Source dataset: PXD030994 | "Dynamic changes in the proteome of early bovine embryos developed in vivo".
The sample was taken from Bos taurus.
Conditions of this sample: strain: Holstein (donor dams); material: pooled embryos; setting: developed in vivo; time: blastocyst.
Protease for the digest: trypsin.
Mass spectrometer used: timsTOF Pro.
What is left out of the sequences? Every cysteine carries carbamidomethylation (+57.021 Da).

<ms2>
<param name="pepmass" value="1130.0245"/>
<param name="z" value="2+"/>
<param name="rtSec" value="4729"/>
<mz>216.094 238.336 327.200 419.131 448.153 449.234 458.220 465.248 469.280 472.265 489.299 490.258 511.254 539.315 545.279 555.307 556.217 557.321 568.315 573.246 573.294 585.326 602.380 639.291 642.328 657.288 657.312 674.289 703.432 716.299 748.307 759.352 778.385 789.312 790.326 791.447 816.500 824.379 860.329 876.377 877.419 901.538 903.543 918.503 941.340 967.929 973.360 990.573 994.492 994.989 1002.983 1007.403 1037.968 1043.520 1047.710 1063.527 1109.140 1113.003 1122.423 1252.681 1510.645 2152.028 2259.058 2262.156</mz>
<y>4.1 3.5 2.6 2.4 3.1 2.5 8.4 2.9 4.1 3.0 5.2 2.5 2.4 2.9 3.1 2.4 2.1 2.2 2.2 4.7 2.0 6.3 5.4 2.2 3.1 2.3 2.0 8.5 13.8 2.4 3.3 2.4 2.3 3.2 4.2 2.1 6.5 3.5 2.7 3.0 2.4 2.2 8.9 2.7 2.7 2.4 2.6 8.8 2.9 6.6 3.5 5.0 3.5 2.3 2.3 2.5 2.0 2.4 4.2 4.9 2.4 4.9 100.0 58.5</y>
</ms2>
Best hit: SQIEDTDSMDFSSITLTQIK [very strong, 99%]
Elemental formula: C95H155N23O38S
Theoretical neutral mass: 2258.0624 Da
Precursor mass error: -12.4 ppm
Bond coverage: 13 of 19
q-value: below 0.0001
Observed mass: 2258.034 Da
Ion assignments: 216.094: b(2) | 458.220: b(4) | 472.265: y(4)-NH3 | 489.299: y(4) | 556.217: b(5)-NH3 | 573.246: b(5) | 602.380: y(5) | 674.289: b(6) | 703.432: y(6) | 789.312: b(7) | 816.500: y(7) | 903.543: y(8) | 990.573: y(9) | 1007.403: b(9) | 1122.423: b(10) | 1252.681: y(11) | 2259.058: parent